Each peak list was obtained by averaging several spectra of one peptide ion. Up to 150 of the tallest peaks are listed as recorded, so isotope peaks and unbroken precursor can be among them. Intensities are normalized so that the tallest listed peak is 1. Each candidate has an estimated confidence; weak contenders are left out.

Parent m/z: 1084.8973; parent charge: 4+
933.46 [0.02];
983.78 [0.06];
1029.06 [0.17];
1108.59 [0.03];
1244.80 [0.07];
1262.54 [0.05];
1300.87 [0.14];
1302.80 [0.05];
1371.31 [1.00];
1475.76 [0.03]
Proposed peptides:
1. IILDEDDDDDDDDDDDYDDEDDEINRDS[+79.9663]EEMYKNK (long shot, 35%)
2. IILDEDDDDDDDDDDDYDDEDDEINRDSEEMY[+79.9663]KNK (long shot, 15%)
3. IILDEDDDDDDDDDDDY[+79.9663]DDEDDEINRDSEEMYKNK (long shot, 10%)
Peak assignments under the best match:
mz,ion
1244.80,y19 2+
1475.76,y11-H2O
1108.59,y8

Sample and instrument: The sample material stems from Plasmodium falciparum. Precursor fragmentation: CID. Fragment tolerance: 0.5 m/z.